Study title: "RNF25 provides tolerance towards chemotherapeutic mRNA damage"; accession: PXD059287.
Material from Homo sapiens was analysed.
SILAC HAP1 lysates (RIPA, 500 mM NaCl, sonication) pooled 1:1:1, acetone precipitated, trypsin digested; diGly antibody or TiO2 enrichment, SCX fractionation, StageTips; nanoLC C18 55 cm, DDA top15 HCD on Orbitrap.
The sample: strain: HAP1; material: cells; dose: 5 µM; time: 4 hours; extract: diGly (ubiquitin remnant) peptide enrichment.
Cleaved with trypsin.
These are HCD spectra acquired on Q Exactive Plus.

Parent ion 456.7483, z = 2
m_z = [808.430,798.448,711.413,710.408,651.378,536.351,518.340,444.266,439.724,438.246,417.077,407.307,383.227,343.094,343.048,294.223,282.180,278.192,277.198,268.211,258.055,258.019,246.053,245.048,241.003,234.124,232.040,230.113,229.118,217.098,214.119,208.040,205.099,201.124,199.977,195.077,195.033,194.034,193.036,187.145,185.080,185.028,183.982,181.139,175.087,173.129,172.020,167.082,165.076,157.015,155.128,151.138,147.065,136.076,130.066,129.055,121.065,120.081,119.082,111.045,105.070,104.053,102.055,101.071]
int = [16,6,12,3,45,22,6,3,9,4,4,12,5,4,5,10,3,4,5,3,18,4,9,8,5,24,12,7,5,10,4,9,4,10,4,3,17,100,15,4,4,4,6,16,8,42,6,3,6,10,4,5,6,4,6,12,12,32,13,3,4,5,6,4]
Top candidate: NFDEILR[Label:13C(6)]
Confidence in the match: 99%
PTMs: a heavy SILAC label on R7
Mass error: +1.4 ppm
Matched intensity: 27%
Bonds covered: 6 of 6
Measured neutral mass: 911.482 Da
Order taken from the database: none
Annotated peaks:
- 102.06: imm. E
- 120.08: imm. F
- 181.14: y1
- 234.12: a2
- 277.20: y2-NH3
- 294.22: y2
- 407.31: y3
- 518.34: y4-H2O
- 536.35: y4
- 651.38: y5
- 798.45: y6